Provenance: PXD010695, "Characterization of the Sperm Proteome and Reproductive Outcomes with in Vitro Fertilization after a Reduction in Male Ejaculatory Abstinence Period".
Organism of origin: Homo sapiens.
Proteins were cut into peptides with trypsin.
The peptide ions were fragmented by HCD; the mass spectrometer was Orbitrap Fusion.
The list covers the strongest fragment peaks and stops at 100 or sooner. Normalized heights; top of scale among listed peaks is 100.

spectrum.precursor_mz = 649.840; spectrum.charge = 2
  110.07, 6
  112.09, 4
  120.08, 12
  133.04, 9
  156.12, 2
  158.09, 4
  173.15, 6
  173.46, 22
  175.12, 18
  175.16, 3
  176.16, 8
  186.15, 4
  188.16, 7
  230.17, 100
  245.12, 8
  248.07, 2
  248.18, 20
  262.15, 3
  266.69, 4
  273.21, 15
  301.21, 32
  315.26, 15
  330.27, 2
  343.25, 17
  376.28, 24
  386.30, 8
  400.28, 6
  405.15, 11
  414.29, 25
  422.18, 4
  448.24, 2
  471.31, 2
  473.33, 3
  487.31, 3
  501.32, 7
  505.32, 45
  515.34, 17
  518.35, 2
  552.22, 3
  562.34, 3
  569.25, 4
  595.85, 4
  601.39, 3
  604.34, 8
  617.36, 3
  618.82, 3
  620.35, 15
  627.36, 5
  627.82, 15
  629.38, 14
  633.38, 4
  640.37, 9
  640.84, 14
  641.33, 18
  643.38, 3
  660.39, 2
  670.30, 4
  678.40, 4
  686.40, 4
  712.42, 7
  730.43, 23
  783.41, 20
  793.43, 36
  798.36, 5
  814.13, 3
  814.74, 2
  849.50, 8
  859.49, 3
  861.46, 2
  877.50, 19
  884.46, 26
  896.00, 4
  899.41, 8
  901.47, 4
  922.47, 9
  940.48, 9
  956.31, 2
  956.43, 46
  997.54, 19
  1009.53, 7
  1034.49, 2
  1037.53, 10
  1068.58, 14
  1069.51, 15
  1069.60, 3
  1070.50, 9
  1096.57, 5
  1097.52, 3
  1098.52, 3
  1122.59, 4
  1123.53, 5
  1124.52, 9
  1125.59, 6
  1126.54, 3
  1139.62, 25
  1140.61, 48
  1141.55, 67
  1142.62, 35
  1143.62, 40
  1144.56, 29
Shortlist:
1. (+229.16)-LGTQTFC(+57.02)SR (very strong, 99%)
Modified residues: a TMT 6/10/11-plex tag on the N-terminus and carbamidomethylation on C7
Monoisotopic mass: 1297.6652 Da
Bonds covered: 8 of 8
From protein: Extended synaptotagmin-1 (ESYT1, Q9BSJ8)
Residues: 364-372
Organism: Homo sapiens
Precursor neutral mass: 1297.665 Da
Explained peaks:
y1 175.12
y2 262.15
y3 422.18
y4 569.25
y5 670.30
y6 798.36
y7 899.41
y8 956.43
b1 343.25
b2 400.28
b3 501.32
b4 629.38
b5 730.43
b6 877.50
b7 1037.53
y1-17 158.09
y2-17 245.12
y3-17 405.15
y4-17 552.22
b5-18 712.42
b6-18 859.49
a1 315.26
a3 473.33
a4 601.39
a6 849.50
a7 1009.53
parent-18^2 640.84
parent-17^2 641.33
imm(R-17) 112.09
imm(F) 120.08
imm(C(cam)) 133.04
cleaved tag 230.17
Looks chimeric with: (+229.16)-ALTYDEK(+229.16), 2+, precursor 649.37. Ions: y1 376.28, b2 414.29, y2 505.32, b3 515.34, y3 620.35, b4 678.40, y4 783.41, b5 793.43, y5 884.46, b6 922.47, y6 997.54